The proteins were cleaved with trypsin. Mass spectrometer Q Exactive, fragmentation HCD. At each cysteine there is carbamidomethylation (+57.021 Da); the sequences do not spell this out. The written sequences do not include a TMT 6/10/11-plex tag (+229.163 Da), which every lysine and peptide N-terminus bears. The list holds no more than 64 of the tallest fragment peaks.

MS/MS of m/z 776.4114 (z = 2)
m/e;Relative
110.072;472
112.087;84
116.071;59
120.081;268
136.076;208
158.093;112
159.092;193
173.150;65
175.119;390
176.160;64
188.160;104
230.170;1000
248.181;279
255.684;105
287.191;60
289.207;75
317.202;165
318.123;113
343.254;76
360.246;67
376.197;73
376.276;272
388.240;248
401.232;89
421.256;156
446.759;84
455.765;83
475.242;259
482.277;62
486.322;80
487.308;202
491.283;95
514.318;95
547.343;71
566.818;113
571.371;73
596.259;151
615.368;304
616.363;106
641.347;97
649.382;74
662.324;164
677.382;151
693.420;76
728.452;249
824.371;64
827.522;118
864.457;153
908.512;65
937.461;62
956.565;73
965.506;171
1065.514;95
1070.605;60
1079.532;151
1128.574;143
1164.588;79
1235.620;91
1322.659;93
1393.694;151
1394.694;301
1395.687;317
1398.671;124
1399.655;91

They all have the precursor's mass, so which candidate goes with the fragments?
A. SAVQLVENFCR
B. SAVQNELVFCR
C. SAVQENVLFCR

SAVQLVENFCR, labeled A. Matched b and y ions per candidate: 15 for A, 10 for B and 10 for C.

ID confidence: 0.99
Annotated peaks:
175.119 → y1
596.259 → y4
824.371 → y6
937.461 → y7
1065.514 → y8
1164.588 → y9
1235.620 → y10
317.202 → b1
388.240 → b2
487.308 → b3
615.368 → b4
728.452 → b5
827.522 → b6
956.565 → b7
1070.605 → b8
158.093 → y1-NH3
318.123 → y2-NH3
289.207 → a1
360.246 → a2
112.087 → imm R-NH3
120.081 → imm F
230.170 → intact tag